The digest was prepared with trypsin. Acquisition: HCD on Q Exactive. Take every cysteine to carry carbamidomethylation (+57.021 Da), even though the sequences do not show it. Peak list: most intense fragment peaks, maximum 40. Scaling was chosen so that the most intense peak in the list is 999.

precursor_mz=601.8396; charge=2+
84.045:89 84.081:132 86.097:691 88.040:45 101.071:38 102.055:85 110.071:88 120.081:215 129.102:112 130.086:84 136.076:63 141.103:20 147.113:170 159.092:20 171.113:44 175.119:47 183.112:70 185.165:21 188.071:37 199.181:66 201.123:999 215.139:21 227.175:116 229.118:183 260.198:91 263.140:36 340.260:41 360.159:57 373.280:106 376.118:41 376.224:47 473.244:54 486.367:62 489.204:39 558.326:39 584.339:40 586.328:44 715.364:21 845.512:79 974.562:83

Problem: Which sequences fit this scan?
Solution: DLEDMLILIK (confidence 99%)

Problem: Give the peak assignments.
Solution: 84.045 immonium E-18, 84.081 immonium K-17, 86.097 immonium L/I, 88.040 a1, 102.055 immonium E, 129.102 y1-18, 130.086 y1-17, 147.113 y1, 199.181 LI-28 internal, 201.123 a2, 227.175 LI internal, 229.118 b2, 260.198 y2, 340.260 LIL internal, 360.159 DML internal, 373.280 y3, 376.118 EDM internal, 473.244 DMLI internal, 486.367 y4, 489.204 LEDM internal, 845.512 y7, 974.562 y8

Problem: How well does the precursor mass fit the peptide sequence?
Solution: The computed m/z is 601.8387; the error is therefore +1.5 ppm.

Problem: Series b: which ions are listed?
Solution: b2.